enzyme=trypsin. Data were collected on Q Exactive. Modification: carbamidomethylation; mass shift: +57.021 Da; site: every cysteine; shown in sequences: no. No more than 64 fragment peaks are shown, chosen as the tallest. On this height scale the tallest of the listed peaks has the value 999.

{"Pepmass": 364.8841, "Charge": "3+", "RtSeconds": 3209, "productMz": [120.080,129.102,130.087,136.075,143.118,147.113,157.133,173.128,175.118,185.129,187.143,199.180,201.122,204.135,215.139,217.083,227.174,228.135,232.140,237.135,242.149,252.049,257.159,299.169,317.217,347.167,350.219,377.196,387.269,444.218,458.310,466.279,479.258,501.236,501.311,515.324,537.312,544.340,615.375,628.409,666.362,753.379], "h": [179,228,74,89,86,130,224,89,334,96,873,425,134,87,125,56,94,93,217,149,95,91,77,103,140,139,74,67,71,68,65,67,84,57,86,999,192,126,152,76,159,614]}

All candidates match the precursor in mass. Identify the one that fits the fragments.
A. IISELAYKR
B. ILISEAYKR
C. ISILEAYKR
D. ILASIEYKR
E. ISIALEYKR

ILISEAYKR, option B.

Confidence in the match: 99%
Peak assignments:
  136.075 immonium Y
  175.118 y1
  199.180 a2
  227.174 b2
  377.196 y6^2+
  466.279 y3
  537.312 y4
  666.362 y5
  753.379 y6
Probable co-eluting peptide: VHIEIGPDGR [z=3] - y2 232.140, b2 237.135, y3 347.167, b3 350.219, y4 444.218, b4 479.258, y5 501.236